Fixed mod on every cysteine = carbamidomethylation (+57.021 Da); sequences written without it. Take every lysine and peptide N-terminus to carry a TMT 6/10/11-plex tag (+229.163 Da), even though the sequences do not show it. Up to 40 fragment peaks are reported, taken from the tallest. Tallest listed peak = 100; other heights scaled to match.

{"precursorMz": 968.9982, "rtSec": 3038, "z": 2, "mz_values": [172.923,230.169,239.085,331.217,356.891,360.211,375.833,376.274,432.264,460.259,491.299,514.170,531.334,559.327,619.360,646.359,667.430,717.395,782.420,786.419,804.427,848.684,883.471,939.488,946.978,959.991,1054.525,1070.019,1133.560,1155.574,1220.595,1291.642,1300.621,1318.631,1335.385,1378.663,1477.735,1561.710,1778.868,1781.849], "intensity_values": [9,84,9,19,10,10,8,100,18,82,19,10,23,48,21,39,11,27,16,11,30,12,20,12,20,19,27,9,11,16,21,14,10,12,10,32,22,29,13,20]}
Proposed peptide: TEVSASYSTYQDK, probability 99%
Elemental formula: C79[13C]8H135N17[15N]2O30
Error: -0.7 ppm
Explained intensity: 83%
Cleavages seen: 11 of 12
Protein match: Membrane cofactor protein (LOC102899273, A0ABI7W837)
Precursor neutral mass: 1935.982 Da
Peak assignments:
* 230.169 = tag ion
* 331.217 = b1+
* 376.274 = y1+
* 432.264 = a2+
* 460.259 = b2+
* 491.299 = y2+
* 531.334 = a3+
* 559.327 = b3+
* 619.360 = y3+
* 646.359 = b4+
* 717.395 = b5+
* 782.420 = y4+
* 786.419 = b6-H2O+
* 804.427 = b6+
* 883.471 = y5+
* 959.991 = prec-H2O++
* 1054.525 = b8+
* 1133.560 = y7+
* 1155.574 = b9+
* 1220.595 = y8+
* 1291.642 = y9+
* 1300.621 = b10-H2O+
* 1318.631 = b10+
* 1378.663 = y10+
* 1477.735 = y11+
* 1561.710 = b12+

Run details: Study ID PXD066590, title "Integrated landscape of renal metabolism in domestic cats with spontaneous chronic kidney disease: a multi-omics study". Species: Felis catus. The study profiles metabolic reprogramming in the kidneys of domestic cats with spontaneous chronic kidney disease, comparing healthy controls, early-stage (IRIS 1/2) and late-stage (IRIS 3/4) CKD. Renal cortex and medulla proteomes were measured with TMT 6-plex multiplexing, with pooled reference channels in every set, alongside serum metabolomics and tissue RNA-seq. Digestion of the proteins employed trypsin. Instrument of acquisition: Orbitrap Fusion Lumos.